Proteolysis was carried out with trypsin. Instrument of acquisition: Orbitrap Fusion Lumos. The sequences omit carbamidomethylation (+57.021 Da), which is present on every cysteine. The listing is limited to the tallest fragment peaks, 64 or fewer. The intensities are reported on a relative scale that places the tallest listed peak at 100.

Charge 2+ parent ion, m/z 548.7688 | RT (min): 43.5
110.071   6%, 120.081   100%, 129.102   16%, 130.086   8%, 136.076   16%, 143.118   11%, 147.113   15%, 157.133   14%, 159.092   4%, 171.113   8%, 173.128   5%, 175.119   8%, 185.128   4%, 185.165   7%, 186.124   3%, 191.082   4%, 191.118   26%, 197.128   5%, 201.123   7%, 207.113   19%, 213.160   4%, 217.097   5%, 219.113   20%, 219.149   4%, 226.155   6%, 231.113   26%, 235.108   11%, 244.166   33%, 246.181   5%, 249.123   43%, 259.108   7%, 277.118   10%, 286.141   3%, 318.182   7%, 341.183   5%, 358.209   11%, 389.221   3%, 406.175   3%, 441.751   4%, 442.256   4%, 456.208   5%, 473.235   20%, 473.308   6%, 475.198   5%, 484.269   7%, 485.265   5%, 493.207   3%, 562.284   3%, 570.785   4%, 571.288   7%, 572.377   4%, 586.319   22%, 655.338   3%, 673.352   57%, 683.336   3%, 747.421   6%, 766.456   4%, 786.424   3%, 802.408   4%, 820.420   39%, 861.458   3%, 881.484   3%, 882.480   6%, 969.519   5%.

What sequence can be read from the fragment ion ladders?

Precursor neutral mass is 1095.523 Da (m/z 548.7688, charge state 2+).

y series from the C-terminal end, starting value H2O + H+ (19.018):
y1 147.113: +128.095 = K
y2 244.166: +97.053 = P
y3 358.209: +114.043 = N
y4 473.235: +115.026 = D
y5 586.319: +113.084 = L/I
y6 673.352: +87.033 = S
y7 820.420: +147.068 = F
Step from the last y ion to MH+: 276.11 = a gap (could be E + F, in either order)

Putting the steps together: <276.11>FSLDNPK. This is not a full sequence. Each L may be isoleucine.

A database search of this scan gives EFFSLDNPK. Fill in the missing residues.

The gap of 276.11 is EF, calculated 276.111.
Total: 1095.524 Da calculated, 1095.523 Da from the precursor.

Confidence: 0.99
Marked peaks:
- immonium F, 120.081
- y6, 673.352
- a2, 249.123
- y7, 820.420
- y2, 244.166
- y5, 586.319
- y4, 473.235
- FS-28 internal, 207.113
- y1-18, 129.102
- y1, 147.113
- FS internal, 235.108
- y3, 358.209
- b2, 277.118
- y1-17, 130.086
- SL internal, 201.123
- b2-18, 259.108
- y2-18, 226.155
- y3-17, 341.183
- SL-28 internal, 173.128
- y4-17, 456.208
- FS-18 internal, 217.097
- y7-18, 802.408
- b3-18, 406.175
- b4-18, 493.207
- y6-18, 655.338